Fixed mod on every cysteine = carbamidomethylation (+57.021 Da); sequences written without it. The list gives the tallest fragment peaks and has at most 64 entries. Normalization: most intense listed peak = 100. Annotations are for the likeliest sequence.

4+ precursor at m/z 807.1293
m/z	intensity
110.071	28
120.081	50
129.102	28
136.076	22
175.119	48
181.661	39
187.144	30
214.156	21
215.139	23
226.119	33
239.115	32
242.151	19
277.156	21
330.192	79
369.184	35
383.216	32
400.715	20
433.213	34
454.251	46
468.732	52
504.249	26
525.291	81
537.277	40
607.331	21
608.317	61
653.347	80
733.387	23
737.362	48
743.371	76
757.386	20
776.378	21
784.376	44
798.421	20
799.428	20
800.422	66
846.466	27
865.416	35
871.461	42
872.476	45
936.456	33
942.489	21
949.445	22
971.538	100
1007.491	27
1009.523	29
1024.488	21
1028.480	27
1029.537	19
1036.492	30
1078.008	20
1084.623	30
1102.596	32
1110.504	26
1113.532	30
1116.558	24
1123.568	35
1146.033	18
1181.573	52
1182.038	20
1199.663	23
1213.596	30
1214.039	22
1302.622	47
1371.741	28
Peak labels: {"y(1) +R": 175.119, "y(3) +HA": 383.216, "y(4) +A": 454.251, "y(5) +A": 525.291, "y(6) +Q": 653.347, "y(7) +F": 800.422, "y(7) 2+": 400.715, "y(8) +A": 871.461, "y(9) +A": 942.489, "y(10) +S": 1029.537, "y(11) +S": 1116.558, "y(13) +GE": 1302.622, "y(15) 2+ +HQ": 784.376, "y(20) 2+": 1036.492, "b(2) +HT": 239.115, "b(5) +IGQ": 537.277, "b(6) +A": 608.317, "b(7) +E": 737.362, "b(7) 2+": 369.184, "b(8) +Q": 865.416, "b(8) 2+": 433.213, "b(9) +A": 936.456, "b(9) 2+": 468.732, "b(10) +A": 1007.491, "b(10) 2+": 504.249, "int(TI-CO)": 187.144, "int(TI)": 215.139, "immonium H": 110.071, "immonium F": 120.081}
Likeliest peptide: HTIGQAEQAAM[Oxidation]SAQAFHQGESSAAFQAAHAR
ID confidence: 0.99
Also possible: none in contention
PTMs: oxidation on M11
Elemental formula: C135H205N45O46S
Error: +2.3 ppm
Intensity explained: 51%
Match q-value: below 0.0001
Protein match: ESAT-6-like protein EsxG (esxG, O53692)
Residues the ladder does not order: H1-T2, I3-Q5, S12-F16, H17-Q18, G19-E20, H29-A30

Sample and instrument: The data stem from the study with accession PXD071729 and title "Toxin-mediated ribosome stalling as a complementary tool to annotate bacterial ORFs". Species sampled: Mycobacterium tuberculosis H37Rv. Cleavage enzyme: trypsin. Acquisition was done on Orbitrap Eclipse.